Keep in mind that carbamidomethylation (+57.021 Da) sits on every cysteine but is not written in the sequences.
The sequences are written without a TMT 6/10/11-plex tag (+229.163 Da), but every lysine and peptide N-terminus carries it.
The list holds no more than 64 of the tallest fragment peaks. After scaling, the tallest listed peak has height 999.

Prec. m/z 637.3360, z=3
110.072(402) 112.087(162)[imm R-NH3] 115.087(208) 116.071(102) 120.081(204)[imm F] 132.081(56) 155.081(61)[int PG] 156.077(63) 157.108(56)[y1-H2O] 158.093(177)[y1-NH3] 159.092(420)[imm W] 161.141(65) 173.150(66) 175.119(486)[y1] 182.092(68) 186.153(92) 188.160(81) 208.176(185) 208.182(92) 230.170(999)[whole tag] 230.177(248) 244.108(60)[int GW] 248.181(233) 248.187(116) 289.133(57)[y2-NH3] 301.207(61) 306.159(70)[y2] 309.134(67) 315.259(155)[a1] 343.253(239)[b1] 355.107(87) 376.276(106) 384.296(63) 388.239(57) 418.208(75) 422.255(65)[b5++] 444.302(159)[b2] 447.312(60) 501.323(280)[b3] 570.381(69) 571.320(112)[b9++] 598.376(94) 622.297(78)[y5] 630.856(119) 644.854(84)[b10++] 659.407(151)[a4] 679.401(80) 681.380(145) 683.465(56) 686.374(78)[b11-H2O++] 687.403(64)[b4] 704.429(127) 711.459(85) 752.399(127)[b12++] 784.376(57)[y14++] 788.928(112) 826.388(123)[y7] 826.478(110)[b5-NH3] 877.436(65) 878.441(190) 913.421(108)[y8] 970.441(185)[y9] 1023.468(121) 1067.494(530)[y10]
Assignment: LTGWRPGSGFTNTMR
Probability: 99%
Alternative assignments: none found
Modified residues: only the fixed ones
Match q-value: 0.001
From protein: Pyruvate kinase PKM (PKM, P14618)
Species: Homo sapiens

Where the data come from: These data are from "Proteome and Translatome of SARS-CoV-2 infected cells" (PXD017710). Organism: Homo sapiens. The sample: run type: fraction series; material: cells; fraction: 8. Digest: trypsin. Fragmentation was carried out by HCD, with Q Exactive HF as the instrument.